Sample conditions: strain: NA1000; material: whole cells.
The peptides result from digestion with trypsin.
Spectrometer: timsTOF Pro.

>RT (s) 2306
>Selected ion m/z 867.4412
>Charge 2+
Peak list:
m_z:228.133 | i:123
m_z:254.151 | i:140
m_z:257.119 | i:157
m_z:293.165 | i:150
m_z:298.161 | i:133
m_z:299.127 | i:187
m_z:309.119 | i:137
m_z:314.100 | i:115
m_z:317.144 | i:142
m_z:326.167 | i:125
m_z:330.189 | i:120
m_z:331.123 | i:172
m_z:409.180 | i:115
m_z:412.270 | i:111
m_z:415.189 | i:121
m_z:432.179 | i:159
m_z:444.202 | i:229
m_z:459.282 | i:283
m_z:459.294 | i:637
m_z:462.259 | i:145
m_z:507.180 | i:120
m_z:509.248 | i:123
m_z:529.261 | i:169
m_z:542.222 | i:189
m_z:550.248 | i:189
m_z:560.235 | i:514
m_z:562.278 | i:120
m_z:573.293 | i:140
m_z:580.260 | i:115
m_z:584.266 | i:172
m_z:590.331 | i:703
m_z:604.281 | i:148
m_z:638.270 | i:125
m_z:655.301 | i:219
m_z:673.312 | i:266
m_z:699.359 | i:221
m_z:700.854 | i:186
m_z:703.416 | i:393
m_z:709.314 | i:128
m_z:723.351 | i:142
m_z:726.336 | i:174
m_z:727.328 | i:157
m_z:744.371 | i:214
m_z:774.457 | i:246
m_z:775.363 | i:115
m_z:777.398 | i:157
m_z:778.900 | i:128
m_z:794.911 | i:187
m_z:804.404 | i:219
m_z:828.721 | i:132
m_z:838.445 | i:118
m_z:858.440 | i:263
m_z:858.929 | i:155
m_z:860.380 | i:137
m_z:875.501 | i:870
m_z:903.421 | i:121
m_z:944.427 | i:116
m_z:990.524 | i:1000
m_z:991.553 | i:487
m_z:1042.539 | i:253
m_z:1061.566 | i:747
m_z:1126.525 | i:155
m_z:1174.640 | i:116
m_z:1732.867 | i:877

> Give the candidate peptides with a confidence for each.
{"GATSQDLADTALMLQAK": "99%"}

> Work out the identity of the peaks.
459.294 [y4], 590.331 [y5], 703.416 [y6], 774.457 [y7], 875.501 [y8], 990.524 [y9], 1061.566 [y10], 1174.640 [y11], 317.144 [b4], 560.235 [b6], 673.312 [b7], 700.854 [y13-NH3 2+], 744.371 [y14-NH3 2+], 542.222 [b6-H2O], 655.301 [b7-H2O], 726.336 [b8-H2O], 727.328 [b8-NH3], 1126.525 [b12-H2O], 858.440 [precursor-H2O 2+], 858.929 [precursor-NH3 2+], 331.123 [internal SQD]

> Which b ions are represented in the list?
b4, b6 and b7.